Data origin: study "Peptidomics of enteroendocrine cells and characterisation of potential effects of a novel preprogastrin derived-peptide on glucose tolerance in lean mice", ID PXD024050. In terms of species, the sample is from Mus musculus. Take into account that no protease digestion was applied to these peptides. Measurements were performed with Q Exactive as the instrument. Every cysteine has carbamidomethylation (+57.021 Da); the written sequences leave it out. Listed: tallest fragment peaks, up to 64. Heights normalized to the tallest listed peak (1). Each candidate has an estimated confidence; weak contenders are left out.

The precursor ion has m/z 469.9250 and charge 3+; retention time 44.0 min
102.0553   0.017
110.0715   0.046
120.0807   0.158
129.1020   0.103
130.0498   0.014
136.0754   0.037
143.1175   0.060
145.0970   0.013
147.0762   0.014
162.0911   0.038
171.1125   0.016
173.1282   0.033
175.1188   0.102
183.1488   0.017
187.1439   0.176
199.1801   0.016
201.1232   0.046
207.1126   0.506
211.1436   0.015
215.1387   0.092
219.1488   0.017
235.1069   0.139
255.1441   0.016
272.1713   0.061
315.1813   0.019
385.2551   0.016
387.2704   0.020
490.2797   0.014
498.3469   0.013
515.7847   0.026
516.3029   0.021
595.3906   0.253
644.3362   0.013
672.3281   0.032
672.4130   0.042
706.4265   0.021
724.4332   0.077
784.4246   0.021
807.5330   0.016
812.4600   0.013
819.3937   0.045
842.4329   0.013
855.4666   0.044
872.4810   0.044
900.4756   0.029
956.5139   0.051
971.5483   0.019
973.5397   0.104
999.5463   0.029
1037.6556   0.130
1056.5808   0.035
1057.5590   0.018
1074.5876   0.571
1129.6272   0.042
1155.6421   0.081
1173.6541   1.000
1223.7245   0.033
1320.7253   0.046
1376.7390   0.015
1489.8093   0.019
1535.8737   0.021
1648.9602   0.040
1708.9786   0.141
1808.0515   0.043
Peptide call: SFVTTAEREIVR (firm, 99%)
Modifications: none
Formula: C61H102N18O20
Theoretical neutral mass: 1406.7518 Da
Mass error: +1.0 ppm
Matched intensity: 61%
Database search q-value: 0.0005
Observed mass: 1406.753 Da
Fragment assignments:
* 102.06 = immonium E
* 120.08 = immonium F
* 173.13 = int(VT-CO)
* 175.12 = y1
* 201.12 = int(VT)
* 207.11 = a2
* 235.11 = b2
* 387.27 = y3
* 672.41 = y5
* 784.42 = y6-NH3
* 855.47 = y7-NH3
* 956.51 = y8-NH3
* 973.54 = y8
* 1056.58 = y9-H2O
* 1057.56 = y9-NH3
* 1074.59 = y9
* 1155.64 = y10-H2O
* 1173.65 = y10
* 1320.73 = y11